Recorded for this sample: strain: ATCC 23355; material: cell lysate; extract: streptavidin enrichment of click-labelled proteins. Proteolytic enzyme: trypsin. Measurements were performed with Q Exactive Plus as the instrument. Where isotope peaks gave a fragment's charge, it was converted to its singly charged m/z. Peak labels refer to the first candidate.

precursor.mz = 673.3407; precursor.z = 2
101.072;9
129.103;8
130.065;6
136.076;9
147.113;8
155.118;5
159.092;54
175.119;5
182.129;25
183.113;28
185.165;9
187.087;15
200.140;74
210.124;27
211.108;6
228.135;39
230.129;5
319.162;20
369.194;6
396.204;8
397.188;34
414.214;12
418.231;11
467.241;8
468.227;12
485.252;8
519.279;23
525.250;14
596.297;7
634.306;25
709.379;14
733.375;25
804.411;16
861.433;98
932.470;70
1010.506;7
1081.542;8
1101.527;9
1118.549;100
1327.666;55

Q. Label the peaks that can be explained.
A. 101.072 is a1 | 129.103 is y1-H2O | 147.113 is y1 | 159.092 is imm W | 200.140 is a2 | 210.124 is b2-H2O | 211.108 is b2-NH3 | 228.135 is b2 | 319.162 is y3 | 396.204 is b3-H2O | 397.188 is b3-NH3 | 414.214 is b3 | 418.231 is y4 | 467.241 is b4-H2O | 468.227 is b4-NH3 | 485.252 is b4 | 519.279 is y5 | 525.250 is b5-NH3 | 634.306 is y6 | 733.375 is y7 | 804.411 is y8 | 861.433 is y9 | 932.470 is y10 | 1101.527 is y11-NH3 | 1118.549 is y11

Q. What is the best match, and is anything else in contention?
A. QVWAGAVDTVGDK
Certainty: 0.99

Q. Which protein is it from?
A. Oxidoreductase (HWQ14_07395, A0A7H8UCG1), residues 210 to 222 (shared; other genes: 8).

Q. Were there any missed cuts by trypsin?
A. Zero missed sites.

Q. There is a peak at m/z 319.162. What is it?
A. Assignment for m/z 319.162: y3, i.e. the last 3 residues (GDK), charge 1+.

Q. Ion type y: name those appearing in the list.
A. y1, y3, y4, y5, y6, y7, y8, y9, y10 and y11.